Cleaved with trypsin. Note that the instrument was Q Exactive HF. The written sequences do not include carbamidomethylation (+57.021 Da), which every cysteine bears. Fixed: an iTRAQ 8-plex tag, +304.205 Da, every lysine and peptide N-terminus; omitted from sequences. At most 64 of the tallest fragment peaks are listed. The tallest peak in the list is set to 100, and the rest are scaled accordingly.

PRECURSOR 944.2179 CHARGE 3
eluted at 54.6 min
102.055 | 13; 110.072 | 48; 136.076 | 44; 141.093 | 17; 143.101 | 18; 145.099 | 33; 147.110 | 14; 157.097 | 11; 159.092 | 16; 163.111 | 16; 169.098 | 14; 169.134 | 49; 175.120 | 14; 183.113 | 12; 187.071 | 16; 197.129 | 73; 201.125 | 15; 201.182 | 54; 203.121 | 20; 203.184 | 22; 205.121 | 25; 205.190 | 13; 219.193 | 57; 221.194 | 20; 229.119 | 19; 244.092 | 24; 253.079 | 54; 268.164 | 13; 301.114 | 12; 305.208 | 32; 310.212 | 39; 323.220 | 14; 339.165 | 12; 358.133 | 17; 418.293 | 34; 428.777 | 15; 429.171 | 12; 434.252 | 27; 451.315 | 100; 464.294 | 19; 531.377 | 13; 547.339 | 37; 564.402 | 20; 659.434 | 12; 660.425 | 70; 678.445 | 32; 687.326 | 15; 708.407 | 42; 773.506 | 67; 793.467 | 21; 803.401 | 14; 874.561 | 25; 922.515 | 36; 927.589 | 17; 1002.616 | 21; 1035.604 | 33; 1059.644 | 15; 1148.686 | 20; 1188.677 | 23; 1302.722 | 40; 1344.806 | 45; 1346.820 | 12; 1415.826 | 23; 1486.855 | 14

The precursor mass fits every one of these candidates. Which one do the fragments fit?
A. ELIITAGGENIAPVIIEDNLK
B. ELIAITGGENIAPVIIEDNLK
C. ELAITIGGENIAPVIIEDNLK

Best fit: A
Matching b and y ions: 19 for A, 17 for B and 16 for C.

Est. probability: 0.99
Peak annotations: imm. E 102.055 | int. GGE 244.092 | int. APV 268.164 | int. GEN 301.114 | int. PVI 310.212 | int. GGEN 358.133 | b1 434.252 | y1 451.315 | b2 547.339 | y2 564.402 | b3 660.425 | y3 678.445 | b4 773.506 | y4 793.467 | b5 874.561 | y5 922.515 | b6-H2O 927.589 | b7 1002.616 | y6 1035.604 | b8 1059.644 | y7 1148.686 | b9 1188.677 | b10 1302.722 | y9 1344.806 | b11 1415.826 | b12 1486.855